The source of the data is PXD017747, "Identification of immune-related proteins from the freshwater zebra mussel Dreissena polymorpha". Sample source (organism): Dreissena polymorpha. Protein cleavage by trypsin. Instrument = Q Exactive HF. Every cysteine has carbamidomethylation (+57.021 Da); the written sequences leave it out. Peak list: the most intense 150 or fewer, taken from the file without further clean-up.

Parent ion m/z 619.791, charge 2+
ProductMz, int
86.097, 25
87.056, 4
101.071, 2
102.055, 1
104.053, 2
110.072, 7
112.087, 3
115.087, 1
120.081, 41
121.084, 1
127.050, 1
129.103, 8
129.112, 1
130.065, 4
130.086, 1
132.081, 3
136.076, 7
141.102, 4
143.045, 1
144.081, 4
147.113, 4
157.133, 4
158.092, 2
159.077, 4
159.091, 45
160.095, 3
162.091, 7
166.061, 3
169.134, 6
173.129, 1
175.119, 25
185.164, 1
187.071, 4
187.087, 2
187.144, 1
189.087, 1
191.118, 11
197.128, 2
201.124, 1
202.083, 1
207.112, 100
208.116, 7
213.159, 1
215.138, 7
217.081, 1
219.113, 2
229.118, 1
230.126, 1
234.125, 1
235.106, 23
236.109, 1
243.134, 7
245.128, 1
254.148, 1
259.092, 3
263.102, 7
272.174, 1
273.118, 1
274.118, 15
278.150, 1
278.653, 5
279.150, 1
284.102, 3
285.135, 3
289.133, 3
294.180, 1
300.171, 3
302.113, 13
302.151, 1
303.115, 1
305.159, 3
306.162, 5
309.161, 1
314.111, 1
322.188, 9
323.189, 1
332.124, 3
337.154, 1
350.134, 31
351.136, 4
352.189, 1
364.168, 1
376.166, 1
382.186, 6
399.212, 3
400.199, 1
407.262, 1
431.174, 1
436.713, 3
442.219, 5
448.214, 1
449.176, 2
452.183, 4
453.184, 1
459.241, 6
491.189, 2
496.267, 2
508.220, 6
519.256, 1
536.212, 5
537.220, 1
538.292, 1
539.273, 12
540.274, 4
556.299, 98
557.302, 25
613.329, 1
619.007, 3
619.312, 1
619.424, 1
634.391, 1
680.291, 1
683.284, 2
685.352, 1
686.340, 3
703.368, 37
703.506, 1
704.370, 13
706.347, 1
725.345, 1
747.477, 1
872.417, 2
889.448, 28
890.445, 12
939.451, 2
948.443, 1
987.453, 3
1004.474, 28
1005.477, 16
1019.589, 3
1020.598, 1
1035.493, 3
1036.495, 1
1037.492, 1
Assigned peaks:
175.119: y1
322.188: y2
459.241: y3
556.299: y4
278.653: y4 2+
703.368: y5
352.189: y5 2+
889.448: y6
1004.474: y7
235.106: b2
350.134: b3
536.212: b4
683.284: b5
158.092: y1-NH3
305.159: y2-NH3
442.219: y3-NH3
538.292: y4-H2O
539.273: y4-NH3
686.340: y5-NH3
872.417: y6-NH3
436.713: y6-NH3 2+
987.453: y7-NH3
332.124: b3-H2O
207.112: a2
508.220: a4
245.128: internal-FP
263.102: internal-FD
274.118: internal-DW-CO
285.135: internal-HF
302.113: internal-DW
382.186: internal-FPH
110.072: immonium H
112.087: immonium R-NH3
120.081: immonium F
129.112: immonium R
159.091: immonium W
121.084: immonium F isotope
160.095: immonium W isotope
208.116: a2 isotope
236.109: b2 isotope
303.115: internal-DW isotope
323.189: y2 isotope
351.136: b3 isotope
537.220: b4 isotope
540.274: y4-NH3 isotope
557.302: y4 isotope
704.370: y5 isotope
890.445: y6 isotope
1005.477: y7 isotope
Candidate: SFDWFPHFR
Match confidence: firm
Intensity explained: 76%
Cleavages seen: 7 of 8
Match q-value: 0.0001
Measured neutral mass: 1237.567 Da
Order taken from the database: S1-F2